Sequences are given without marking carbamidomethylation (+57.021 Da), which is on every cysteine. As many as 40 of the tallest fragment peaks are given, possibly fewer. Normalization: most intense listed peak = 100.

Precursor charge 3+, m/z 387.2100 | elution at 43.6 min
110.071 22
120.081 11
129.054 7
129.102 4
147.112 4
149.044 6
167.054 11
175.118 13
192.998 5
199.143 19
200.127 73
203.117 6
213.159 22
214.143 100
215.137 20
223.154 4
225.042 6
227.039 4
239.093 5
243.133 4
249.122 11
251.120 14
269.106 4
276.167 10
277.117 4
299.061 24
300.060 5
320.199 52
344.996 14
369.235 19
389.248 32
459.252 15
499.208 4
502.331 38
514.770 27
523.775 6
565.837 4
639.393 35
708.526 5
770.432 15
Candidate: IQ(deam)DYHILTR (85%)
Modified residues: deamidation on Q2 | Formula: C52H82N14O16 | Theoretical neutral mass: 1158.6033 Da | Error: +4.2 ppm | Taxon: Homo sapiens | Order not fixed by the main ion series: I1-Q2, D3-Y4
Ions assigned:
110.071: immonium H
175.118: y1
215.137: a2
243.133: b2
276.167: y2
320.199: y5²⁺
389.248: y3
502.331: y4
639.393: y5

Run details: The sample under study is from Homo sapiens. For digestion, trypsin was used. Fragmentation by HCD.